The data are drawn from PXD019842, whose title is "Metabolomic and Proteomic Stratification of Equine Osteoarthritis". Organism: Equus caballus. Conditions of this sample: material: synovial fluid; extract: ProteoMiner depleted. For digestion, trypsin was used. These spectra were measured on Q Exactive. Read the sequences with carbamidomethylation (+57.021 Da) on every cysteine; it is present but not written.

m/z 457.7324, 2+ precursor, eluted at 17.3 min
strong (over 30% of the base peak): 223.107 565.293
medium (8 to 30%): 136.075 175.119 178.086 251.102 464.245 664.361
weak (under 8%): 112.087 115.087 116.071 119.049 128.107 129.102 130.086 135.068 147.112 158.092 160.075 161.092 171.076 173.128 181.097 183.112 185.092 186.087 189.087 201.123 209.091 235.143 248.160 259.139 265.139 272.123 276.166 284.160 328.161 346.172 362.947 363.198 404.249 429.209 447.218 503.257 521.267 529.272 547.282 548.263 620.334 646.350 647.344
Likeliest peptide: SYVTTSTR
Match confidence: almost certain
Close rivals: n/a
Modified residues: none; Explained intensity: 82%; Backbone bonds with an ion: 6 of 7; Residues the ladder does not order: S1-Y2
Interpreted peaks: 112.087 imm R-NH3; 136.075 imm Y; 158.092 y1-NH3; 161.092 TS-CO internal; 171.076 TS-H2O internal; 173.128 VT-CO internal; 175.119 y1; 183.112 VT-H2O internal; 189.087 TS internal; 201.123 VT internal; 223.107 a2; 251.102 b2; 259.139 y2-NH3; 276.166 y2; 346.172 y3-NH3; 363.198 y3; 447.218 y4-NH3; 464.245 y4; 547.282 y5-H2O; 548.263 y5-NH3; 565.293 y5; 646.350 y6-H2O; 664.361 y6